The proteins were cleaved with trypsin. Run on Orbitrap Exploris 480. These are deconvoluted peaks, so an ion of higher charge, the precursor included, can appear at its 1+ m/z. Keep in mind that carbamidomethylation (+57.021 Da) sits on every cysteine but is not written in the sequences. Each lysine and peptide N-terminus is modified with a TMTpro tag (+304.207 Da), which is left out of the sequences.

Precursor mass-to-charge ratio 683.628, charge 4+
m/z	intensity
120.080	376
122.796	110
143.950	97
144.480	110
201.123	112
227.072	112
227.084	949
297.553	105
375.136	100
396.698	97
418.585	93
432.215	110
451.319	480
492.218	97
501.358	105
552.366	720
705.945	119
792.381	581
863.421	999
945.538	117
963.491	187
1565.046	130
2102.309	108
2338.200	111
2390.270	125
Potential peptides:
1. ADWDAVIDTNLTSLFNVTK: 60%
Neutral mass: 2730.483 Da
Ions assigned: y1 451.319 | y2 552.366 | b4 792.381 | b5 863.421 | y18-H2O 2338.200 | int. SL 201.123 | immonium F 120.080